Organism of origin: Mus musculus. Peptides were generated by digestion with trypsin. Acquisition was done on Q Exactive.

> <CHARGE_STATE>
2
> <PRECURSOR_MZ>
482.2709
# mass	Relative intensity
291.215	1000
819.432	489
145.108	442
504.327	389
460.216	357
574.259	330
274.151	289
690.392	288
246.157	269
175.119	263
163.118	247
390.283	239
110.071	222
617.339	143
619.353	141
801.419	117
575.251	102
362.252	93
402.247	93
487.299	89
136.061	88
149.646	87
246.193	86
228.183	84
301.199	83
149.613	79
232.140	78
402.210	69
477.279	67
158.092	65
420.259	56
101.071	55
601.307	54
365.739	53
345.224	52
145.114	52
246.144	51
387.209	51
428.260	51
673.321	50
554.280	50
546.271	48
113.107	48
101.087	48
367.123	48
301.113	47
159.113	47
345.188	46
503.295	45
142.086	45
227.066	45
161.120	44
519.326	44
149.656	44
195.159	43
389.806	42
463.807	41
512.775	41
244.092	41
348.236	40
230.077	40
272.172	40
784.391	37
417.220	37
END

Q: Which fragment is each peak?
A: 291.215 y1+ +K(+144.10), 362.252 y2+ +A, 619.353 y5+ +GEA, 690.392 y6+ +A, 274.151 b1+ +(+144.10)-E, 345.188 b2+ +A, 402.210 b3+ +G, 673.321 b6+ +EAA, 345.224 y2-NH3+, 246.157 a1+, 145.108 cleaved tag

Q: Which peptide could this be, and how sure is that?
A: (+144.10)-EAGEAAK(+144.10) (prob. 90%)

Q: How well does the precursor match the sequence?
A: The expected m/z is 482.2711, making the error -0.4 ppm.

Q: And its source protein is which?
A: Coiled-coil and C2 domain-containing protein 1B (Cc2d1b, Q8BRN9), residues 185 to 191.

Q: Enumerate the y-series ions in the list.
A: y1, y2, y5 and y6.